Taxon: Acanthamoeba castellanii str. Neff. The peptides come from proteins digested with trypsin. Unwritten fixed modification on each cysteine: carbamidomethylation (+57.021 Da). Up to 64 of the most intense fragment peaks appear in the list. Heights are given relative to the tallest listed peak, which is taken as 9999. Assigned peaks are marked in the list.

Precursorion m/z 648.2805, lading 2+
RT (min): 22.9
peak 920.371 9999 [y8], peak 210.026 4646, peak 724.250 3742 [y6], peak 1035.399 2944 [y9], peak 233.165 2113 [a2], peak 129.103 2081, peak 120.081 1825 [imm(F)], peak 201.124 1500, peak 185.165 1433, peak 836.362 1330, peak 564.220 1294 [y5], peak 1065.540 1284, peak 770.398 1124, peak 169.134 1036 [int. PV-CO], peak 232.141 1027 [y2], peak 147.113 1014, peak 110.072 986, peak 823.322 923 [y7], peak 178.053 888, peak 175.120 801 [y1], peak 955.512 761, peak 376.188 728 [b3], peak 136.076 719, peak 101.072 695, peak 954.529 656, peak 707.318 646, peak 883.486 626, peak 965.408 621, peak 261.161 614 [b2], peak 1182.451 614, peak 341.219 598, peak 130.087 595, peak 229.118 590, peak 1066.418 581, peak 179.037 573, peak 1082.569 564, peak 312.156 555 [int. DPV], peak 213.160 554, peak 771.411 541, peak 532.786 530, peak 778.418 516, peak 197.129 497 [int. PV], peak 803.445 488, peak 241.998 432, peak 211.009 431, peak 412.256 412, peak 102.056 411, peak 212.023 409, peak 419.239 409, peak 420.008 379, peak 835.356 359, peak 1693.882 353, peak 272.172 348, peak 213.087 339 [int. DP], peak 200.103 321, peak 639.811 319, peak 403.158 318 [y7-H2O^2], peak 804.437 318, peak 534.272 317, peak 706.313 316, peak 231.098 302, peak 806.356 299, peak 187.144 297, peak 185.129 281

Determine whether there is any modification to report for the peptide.
No, none.

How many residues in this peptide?
11 residues in total.

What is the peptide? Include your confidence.
IFDPVCGCDGR
Chance of being right: 99%